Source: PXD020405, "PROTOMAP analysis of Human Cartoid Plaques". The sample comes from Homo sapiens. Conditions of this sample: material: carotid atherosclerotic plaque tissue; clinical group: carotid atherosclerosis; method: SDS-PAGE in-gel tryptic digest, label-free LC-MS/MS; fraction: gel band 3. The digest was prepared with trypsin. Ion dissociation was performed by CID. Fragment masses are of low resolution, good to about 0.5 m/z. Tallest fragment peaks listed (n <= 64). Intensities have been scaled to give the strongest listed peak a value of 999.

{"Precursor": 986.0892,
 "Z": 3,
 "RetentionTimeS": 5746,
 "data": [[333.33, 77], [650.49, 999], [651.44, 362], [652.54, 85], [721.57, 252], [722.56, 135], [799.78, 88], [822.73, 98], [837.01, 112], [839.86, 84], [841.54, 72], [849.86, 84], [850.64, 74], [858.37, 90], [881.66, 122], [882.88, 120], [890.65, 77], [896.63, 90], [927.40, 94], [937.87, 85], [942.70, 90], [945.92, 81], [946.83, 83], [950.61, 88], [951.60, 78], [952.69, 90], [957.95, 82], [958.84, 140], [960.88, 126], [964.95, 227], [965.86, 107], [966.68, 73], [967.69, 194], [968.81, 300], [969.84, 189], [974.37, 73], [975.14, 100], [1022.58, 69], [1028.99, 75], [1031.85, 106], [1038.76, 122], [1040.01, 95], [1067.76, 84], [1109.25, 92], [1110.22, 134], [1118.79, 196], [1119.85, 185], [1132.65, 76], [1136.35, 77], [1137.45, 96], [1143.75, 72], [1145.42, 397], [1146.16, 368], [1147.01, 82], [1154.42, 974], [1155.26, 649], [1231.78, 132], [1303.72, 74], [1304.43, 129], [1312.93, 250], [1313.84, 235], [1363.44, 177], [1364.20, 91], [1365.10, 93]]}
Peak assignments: y3 (333.33), y6 (650.49), y7 (721.57), y8 (881.66), y9 (952.69), y10 (1067.76), b18 2+ (1038.76), b19 2+ (1118.79), b20 2+ (1154.42), b23 2+ (1312.93), b24 2+ (1363.44), b20-H2O 2+ (1145.42), b23-H2O 2+ (1303.72), y6 13C (651.44), y7 13C (722.56)
Match: RFSDTC(cam)FLDTDGQATC(pam)DAC(cam)APGYTGR
Confidence in the match: low
Alternatives: none